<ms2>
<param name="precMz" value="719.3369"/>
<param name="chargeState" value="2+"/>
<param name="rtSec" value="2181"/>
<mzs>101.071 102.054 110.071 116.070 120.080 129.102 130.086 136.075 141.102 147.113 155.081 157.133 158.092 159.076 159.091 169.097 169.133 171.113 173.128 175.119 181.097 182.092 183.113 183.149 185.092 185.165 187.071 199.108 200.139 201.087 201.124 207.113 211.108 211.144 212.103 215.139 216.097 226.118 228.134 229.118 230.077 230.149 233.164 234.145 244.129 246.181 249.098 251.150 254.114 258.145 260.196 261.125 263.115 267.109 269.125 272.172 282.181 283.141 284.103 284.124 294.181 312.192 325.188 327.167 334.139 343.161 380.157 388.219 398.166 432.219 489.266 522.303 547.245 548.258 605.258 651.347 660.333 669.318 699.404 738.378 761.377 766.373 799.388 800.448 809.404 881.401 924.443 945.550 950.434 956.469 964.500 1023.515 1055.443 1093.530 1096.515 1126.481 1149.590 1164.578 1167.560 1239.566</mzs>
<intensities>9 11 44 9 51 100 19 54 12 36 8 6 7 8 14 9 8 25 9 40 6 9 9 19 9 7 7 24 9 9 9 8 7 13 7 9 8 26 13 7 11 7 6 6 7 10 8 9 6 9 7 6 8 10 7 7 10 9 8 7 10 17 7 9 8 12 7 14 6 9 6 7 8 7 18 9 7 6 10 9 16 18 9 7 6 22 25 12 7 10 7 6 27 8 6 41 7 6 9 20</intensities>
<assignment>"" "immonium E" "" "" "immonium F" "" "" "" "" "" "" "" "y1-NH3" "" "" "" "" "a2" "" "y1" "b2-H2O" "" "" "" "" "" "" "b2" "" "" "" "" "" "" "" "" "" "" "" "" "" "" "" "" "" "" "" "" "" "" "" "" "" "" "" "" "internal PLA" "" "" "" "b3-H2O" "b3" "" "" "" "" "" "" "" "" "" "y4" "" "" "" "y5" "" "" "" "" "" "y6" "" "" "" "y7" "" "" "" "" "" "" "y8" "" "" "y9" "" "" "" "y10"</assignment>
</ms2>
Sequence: TPLAC(pam)DDEFISR, 90%
Modifications: propionamide on C5 | Explained intensity: 26% | Bonds covered: 8 of 11 | Observed mass: 1436.659 Da | Stretches of unproven order: T1-P2, F9-S11

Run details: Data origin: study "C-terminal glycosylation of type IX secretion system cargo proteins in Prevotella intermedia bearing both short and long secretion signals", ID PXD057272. Source species: Prevotella intermedia ATCC 25611 = DSM 20706. The sample: strain: ATCC 25611; medium: brain-heart infusion and tryptic soy broth with hemin, vitamin K and cysteine; time: 24 h growth. Protein digestion was performed with trypsin. The instrument used was Orbitrap Fusion Lumos.